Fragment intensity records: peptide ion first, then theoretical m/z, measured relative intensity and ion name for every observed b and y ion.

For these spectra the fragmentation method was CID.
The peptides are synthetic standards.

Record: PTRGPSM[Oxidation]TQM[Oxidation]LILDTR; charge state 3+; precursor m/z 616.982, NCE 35
175.119 | 1 = y1
199.108 | 1 = b2
252.642 | 1 = y4 2+
255.145 | 1 = b5 2+
276.167 | 43 = y2
309.184 | 1 = y5 2+
355.209 | 2 = b3
365.727 | 1 = y6 2+
372.179 | 3 = b7 2+
391.194 | 5 = y3
412.230 | 1 = b4
422.703 | 2 = b8 2+
439.244 | 2 = y7 2+
486.732 | 8 = b9 2+
503.273 | 6 = y8 2+
504.278 | 16 = y4
509.283 | 1 = b5
560.250 | 13 = b10 2+
617.362 | 1 = y5
627.315 | 2 = y10 2+
673.334 | 13 = b12 2+
719.357 | 1 = y12 2+
729.876 | 4 = b13 2+
730.446 | 16 = y6
743.350 | 3 = b7
747.868 | 2 = y13 2+
787.389 | 100 = b14 2+
825.919 | 4 = y14 2+
837.913 | 2 = b15 2+
844.398 | 2 = b8
876.443 | 3 = y15 2+
877.481 | 10 = y7
972.457 | 4 = b9
1005.540 | 4 = y8
1106.587 | 1 = y9
1119.492 | 1 = b10
1232.576 | 1 = b11
1253.623 | 1 = y10
1345.660 | 1 = b12
1437.708 | 1 = y12

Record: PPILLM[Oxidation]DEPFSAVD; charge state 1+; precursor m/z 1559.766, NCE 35
534.365 | 15 = b5
538.251 | 1 = y5
635.304 | 9 = y6
681.400 | 20 = b6
764.346 | 4 = y7
796.427 | 47 = b7
879.373 | 5 = y8
925.470 | 62 = b8
1022.523 | 2 = b9
1026.408 | 3 = y9
1139.493 | 4 = y10
1169.591 | 20 = b10
1252.577 | 4 = y11
1256.623 | 14 = b11
1327.660 | 35 = b12
1365.661 | 2 = y12
1426.729 | 100 = b13
1462.713 | 4 = y13

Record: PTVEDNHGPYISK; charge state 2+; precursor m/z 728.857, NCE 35
234.145 | 22 = y2
298.176 | 6 = b3
347.229 | 17 = y3
397.177 | 1 = b7 2+
401.216 | 1 = y7 2+
425.688 | 3 = b8 2+
427.219 | 16 = b4
458.238 | 3 = y8 2+
474.215 | 2 = b9 2+
510.292 | 6 = y4
515.751 | 6 = y9 2+
542.246 | 63 = b5
555.746 | 14 = b10 2+
580.273 | 10 = y10 2+
607.345 | 31 = y5
612.288 | 15 = b11 2+
629.807 | 88 = y11 2+
655.804 | 8 = b12 2+
656.289 | 14 = b6
664.366 | 100 = y6
680.331 | 55 = y12 2+
793.348 | 50 = b7
801.425 | 27 = y7
850.369 | 25 = b8
915.468 | 78 = y8
947.422 | 3 = b9
1030.495 | 49 = y9
1110.485 | 28 = b10
1159.538 | 39 = y10
1223.569 | 79 = b11
1258.606 | 15 = y11
1310.601 | 13 = b12
1359.654 | 3 = y12

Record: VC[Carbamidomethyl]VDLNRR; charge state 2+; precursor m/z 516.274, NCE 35
175.119 | 15 = y1
260.106 | 38 = b2
279.677 | 100 = y4 2+
331.220 | 3 = y2
337.191 | 7 = y5 2+
359.175 | 5 = b3
386.725 | 15 = y6 2+
429.219 | 3 = b7 2+
445.263 | 5 = y3
466.740 | 22 = y7 2+
474.202 | 25 = b4
558.347 | 54 = y4
587.286 | 1 = b5
673.374 | 6 = y5
701.329 | 1 = b6
772.442 | 5 = y6
857.430 | 16 = b7
932.473 | 1 = y7

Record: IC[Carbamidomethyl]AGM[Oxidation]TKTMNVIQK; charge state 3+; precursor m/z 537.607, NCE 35
194.631 | 1 = y3 2+
244.166 | 1 = y4 2+
274.122 | 10 = b2
275.171 | 3 = y2
301.187 | 1 = y5 2+
345.159 | 2 = b3
366.707 | 1 = y6 2+
388.255 | 2 = y3
389.683 | 1 = b7 2+
402.181 | 1 = b4
417.231 | 3 = y7 2+
440.207 | 1 = b8 2+
481.279 | 6 = y8 2+
487.324 | 4 = y4
531.802 | 13 = y9 2+
549.216 | 1 = b5
562.748 | 1 = b10 2+
601.367 | 3 = y5
605.320 | 2 = y10 2+
612.283 | 2 = b11 2+
633.831 | 19 = y11 2+
650.264 | 1 = b6
668.825 | 6 = b12 2+
669.349 | 100 = y12 2+
732.407 | 3 = y6
732.854 | 3 = b13 2+
749.365 | 46 = y13 2+
778.359 | 1 = b7
833.455 | 5 = y7
879.406 | 1 = b8
961.550 | 1 = y8
1010.447 | 1 = b9
1062.598 | 1 = y9
1209.633 | 1 = y10
1223.558 | 1 = b11
1336.642 | 1 = b12
1337.692 | 1 = y12